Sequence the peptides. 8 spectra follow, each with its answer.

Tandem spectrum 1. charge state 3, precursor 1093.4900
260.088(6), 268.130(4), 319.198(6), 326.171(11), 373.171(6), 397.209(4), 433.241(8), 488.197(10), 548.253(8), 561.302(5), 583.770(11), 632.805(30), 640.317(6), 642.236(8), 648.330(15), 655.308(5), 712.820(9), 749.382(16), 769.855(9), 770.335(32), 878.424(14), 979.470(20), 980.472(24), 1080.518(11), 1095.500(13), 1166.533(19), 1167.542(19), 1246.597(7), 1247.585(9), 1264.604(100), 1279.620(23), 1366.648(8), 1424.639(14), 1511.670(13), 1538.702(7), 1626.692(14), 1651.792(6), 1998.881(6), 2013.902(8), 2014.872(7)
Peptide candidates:
* KPADDQDPIDALSGDLDSC(cam)PSTTETSQNTAK picked at isotope +1 - high
Mods: carbamidomethylation on C19 | Explained intensity: 95% | Backbone bonds with an ion: 21 of 30 | Precursor neutral mass: 3277.448 Da (M+1 peak)
Marked peaks:
y3 319.198
y4 433.241
y5 561.302
y6 648.330
y7 749.382
y8 878.424
y9 979.470
y10 1080.518
y11 1167.542
y12 1264.604
y12++ 632.805
y13 1424.639
y13++ 712.820
y14 1511.670
y15 1626.692
y19 1998.881
b6 655.308
b7 770.335
b9 980.472
b10 1095.500
b10++ 548.253
b11 1166.533
b11++ 583.770
b12 1279.620
b12++ 640.317
b13 1366.648
b15 1538.702
b15++ 769.855
b16 1651.792
y12-H2O 1246.597
y12-NH3 1247.585
SGD internal 260.088
DPI internal 326.171
LSGD internal 373.171
PIDA internal 397.209
PADDQD internal 642.236

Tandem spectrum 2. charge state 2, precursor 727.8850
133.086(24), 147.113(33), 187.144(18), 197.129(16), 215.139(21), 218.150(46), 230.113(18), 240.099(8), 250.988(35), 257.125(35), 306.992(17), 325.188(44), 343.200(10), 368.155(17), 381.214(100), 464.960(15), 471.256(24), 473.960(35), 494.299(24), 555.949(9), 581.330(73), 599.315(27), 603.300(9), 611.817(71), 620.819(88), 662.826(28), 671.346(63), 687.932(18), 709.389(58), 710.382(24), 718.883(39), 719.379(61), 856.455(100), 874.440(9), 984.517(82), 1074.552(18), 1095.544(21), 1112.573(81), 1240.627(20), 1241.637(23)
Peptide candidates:
* ITQQQFQSIYAK - very high
Mods: none | Explained intensity: 85% | Backbone bonds with an ion: 11 of 11 | Precursor neutral mass: 1453.755 Da
Marked peaks:
y1 147.113
y2 218.150
y3 381.214
y4 494.299
y5 581.330
y6 709.389
y7 856.455
y8 984.517
y9 1112.573
y10 1240.627
y10++ 620.819
y11++ 671.346
b2 215.139
b3 343.200
b4 471.256
b5 599.315
b7 874.440
b9 1074.552
y9-NH3 1095.544
y10-H2O++ 611.817
y11-NH3++ 662.826
b2-H2O 197.129
b3-H2O 325.188
a2 187.144
precursor-H2O++ 718.883
precursor-NH3++ 719.379
TQ internal 230.113
QQ internal 257.125
y10 13C 1241.637

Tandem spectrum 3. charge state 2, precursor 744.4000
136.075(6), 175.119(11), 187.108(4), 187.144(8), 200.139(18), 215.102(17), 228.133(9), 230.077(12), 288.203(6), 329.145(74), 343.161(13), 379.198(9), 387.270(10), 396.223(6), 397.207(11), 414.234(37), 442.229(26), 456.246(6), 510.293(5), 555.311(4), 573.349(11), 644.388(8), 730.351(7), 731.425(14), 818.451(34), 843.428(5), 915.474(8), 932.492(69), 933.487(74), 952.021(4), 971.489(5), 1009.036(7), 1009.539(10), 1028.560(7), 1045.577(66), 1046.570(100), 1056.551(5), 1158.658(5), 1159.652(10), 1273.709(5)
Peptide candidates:
* VDNIINSSAWVIR picked at isotope +1 - high
* VDNIIN(deam)SSAWVIR - very low
Mods: none | Explained intensity: 63% | Backbone bonds with an ion: 11 of 12 | Precursor neutral mass: 1486.785 Da (M+1 peak)
Marked peaks, assuming the first:
y1 175.119
y2 288.203
y3 387.270
y4 573.349
y5 644.388
y6 731.425
y7 818.451
y8 932.492
y9 1045.577
y10 1158.658
b2 215.102
b3 329.145
b4 442.229
b5 555.311
y8-NH3 915.474
a2 187.108
a4 414.234
NI-CO internal 200.139
NI internal 228.133
DN internal 230.077
DNI internal 343.161
DNII internal 456.246
y10 13C 1159.652

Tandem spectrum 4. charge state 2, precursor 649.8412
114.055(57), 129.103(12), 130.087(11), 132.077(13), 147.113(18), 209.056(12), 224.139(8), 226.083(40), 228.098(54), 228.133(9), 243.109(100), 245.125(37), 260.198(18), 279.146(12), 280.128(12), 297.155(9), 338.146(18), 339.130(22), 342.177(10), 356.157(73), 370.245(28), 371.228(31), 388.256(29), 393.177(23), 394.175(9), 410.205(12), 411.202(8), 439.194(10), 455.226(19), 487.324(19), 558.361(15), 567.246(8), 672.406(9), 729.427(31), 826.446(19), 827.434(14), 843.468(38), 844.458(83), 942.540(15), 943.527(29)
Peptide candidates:
* (carb)-ANQVNGNAVQLK - high
Mods: carbamylation on the N-terminus | Explained intensity: 42% | Backbone bonds with an ion: 9 of 11 | Precursor neutral mass: 1297.668 Da
Marked peaks:
y1 147.113
y2 260.198
y3 388.256
y4 487.324
y5 558.361
y6 672.406
y7 729.427
y8 843.468
y9 942.540
y1-H2O 129.103
y1-NH3 130.087
y3-H2O 370.245
y3-NH3 371.228
y8-NH3 826.446
b4-NH3 439.194
GNA internal 243.109
NQV internal 342.177

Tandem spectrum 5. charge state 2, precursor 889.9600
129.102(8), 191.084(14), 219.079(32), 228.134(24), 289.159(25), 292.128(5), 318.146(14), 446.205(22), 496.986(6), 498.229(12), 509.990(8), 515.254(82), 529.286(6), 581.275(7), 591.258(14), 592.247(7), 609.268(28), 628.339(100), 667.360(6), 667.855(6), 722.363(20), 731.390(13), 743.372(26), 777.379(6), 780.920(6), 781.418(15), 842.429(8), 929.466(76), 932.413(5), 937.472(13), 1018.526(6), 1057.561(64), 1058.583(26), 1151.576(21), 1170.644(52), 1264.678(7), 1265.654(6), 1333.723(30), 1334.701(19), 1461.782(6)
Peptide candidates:
* SMVQYLKSVDIPENR - very high
Mods: none | Explained intensity: 88% | Backbone bonds with an ion: 11 of 14 | Precursor neutral mass: 1777.905 Da
Marked peaks:
y2 289.159
y4 515.254
y5 628.339
y6 743.372
y7 842.429
y8 929.466
y9 1057.561
y9++ 529.286
y10 1170.644
y11 1333.723
y11++ 667.360
y12 1461.782
y12++ 731.390
y13++ 780.920
b2 219.079
b3 318.146
b4 446.205
b5 609.268
b6 722.363
b8 937.472
b10 1151.576
b11 1264.678
y4-NH3 498.229
b5-H2O 591.258
b5-NH3 592.247
b9-H2O 1018.526
a2 191.084
a5 581.275
VQ internal 228.134
QY internal 292.128

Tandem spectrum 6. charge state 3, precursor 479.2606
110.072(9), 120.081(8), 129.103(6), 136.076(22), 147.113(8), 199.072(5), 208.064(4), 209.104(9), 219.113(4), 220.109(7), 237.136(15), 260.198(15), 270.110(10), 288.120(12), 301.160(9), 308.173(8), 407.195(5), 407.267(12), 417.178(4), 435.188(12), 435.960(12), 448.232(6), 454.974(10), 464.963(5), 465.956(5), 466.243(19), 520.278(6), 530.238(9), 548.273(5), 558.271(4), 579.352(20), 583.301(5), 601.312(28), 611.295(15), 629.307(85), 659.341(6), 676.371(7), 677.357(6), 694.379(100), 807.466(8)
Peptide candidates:
* VHATGYIN(deam)TAFLK - very high
Mods: deamidation on N8 | Explained intensity: 81% | Backbone bonds with an ion: 9 of 12 | Precursor neutral mass: 1434.760 Da
Marked peaks:
y1 147.113
y2 260.198
y3 407.267
y5 579.352
y6 694.379
y7 807.466
b2 237.136
b3 308.173
b5 466.243
b6 629.307
y1-H2O 129.103
y6-H2O 676.371
y6-NH3 677.357
b5-H2O 448.232
b6-H2O 611.295
a6 601.312
HA internal 209.104
AF internal 219.113
N(deam)TA-H2O internal 270.110
N(deam)TA internal 288.120
N(deam)TAF internal 435.188
immonium H 110.072
immonium F 120.081
immonium Y 136.076

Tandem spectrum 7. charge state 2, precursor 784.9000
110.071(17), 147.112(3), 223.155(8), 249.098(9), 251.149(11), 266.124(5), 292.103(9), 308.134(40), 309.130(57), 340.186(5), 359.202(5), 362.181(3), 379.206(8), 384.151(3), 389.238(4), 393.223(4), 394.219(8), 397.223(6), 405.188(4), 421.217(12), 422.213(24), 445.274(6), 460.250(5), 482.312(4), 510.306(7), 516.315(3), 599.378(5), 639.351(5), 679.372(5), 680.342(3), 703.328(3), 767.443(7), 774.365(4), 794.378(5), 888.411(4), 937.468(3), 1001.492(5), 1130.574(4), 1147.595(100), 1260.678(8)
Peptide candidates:
* (carb)-QHIPLEEYAANLK - high
Mods: carbamylation on the N-terminus | Explained intensity: 65% | Backbone bonds with an ion: 7 of 12 | Precursor neutral mass: 1567.785 Da
Marked peaks:
y1 147.112
y4 445.274
y5 516.315
y6 679.372
y6++ 340.186
y8 937.468
y10 1147.595
y11 1260.678
b2 309.130
b3 422.213
y10-NH3 1130.574
b2-NH3 292.103
b3-NH3 405.188
b12-NH3++ 703.328
a3 394.219
HI-CO internal 223.155
HI internal 251.149
immonium H 110.071

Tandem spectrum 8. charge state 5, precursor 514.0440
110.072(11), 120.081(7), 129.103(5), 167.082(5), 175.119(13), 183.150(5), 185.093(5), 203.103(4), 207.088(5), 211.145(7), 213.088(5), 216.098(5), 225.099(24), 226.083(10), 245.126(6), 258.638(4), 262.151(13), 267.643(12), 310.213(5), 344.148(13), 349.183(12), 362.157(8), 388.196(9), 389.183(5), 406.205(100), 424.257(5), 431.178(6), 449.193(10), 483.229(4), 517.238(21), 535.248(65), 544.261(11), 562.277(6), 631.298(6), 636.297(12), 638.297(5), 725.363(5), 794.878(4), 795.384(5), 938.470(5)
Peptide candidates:
* SHHSISSQTFEHPLVNETEGSSR - very high
Mods: none | Explained intensity: 86% | Backbone bonds with an ion: 12 of 22 | Precursor neutral mass: 2565.184 Da
Marked peaks:
y1 175.119
y2 262.151
y3 349.183
y4 406.205
y5 535.248
y6 636.297
b2 225.099
b3 362.157
b4 449.193
b5 562.277
b9++ 483.229
b14++ 794.878
y2-NH3 245.126
y4-H2O 388.196
y4-NH3 389.183
y5-H2O 517.238
b2-H2O 207.088
b3-H2O 344.148
b4-H2O 431.178
b5-H2O 544.261
b6-H2O 631.298
PL-CO internal 183.150
PL internal 211.145
SQ internal 216.098
PLV internal 310.213
PLVN internal 424.257
immonium H 110.072
immonium F 120.081
b14++ 13C 795.384

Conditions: Species of origin: Homo sapiens. Digested with trypsin. Fragmentation technique: HCD.